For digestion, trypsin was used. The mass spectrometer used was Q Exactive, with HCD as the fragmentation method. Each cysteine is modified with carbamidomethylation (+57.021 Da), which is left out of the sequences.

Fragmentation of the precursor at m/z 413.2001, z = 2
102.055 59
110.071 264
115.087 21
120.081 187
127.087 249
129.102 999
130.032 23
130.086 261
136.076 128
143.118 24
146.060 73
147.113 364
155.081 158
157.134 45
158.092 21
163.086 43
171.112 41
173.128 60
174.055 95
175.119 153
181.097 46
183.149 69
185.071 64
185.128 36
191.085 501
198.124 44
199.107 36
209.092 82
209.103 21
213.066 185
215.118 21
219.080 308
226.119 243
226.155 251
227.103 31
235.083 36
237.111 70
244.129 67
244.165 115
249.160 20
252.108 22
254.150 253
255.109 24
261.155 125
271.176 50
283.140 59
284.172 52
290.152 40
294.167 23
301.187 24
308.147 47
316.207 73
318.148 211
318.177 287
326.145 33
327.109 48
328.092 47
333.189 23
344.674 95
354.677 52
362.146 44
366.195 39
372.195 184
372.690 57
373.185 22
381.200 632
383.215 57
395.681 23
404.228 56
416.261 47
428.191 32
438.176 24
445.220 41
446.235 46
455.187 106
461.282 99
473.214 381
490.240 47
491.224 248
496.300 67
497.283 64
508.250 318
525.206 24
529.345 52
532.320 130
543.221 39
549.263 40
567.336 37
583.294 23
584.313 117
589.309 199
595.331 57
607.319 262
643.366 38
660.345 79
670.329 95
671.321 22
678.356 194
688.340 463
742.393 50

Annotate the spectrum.
147.113 is y1 +K, 261.155 is y2 +N, 318.177 is y3 +G, 508.250 is y4 +W(+3.99), 607.319 is y5 +V, 678.356 is y6 +A, 219.080 is b2 +M(+15.99)A, 318.148 is b3 +V, 129.102 is y1-H2O, 130.086 is y1-NH3, 244.129 is y2-NH3, 490.240 is y4-H2O, 491.224 is y4-NH3, 155.081 is b2-CH4SO, 254.150 is b3-CH4SO, 191.085 is a2, 290.152 is a3, 381.200 is parent-CH4SO++, 362.146 is int W(+3.99)GN

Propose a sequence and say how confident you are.
M(+15.99)AVW(+3.99)GNK (confidence 0.90)

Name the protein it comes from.
Glutathione S-transferase Mu 1 (GSTM1, P09488), residues 212 to 218; number of other genes with the same peptide: 1.

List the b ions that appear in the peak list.
b2 and b3.

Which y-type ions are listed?
y1, y2, y3, y4, y5 and y6.

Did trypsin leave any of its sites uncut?
There are none.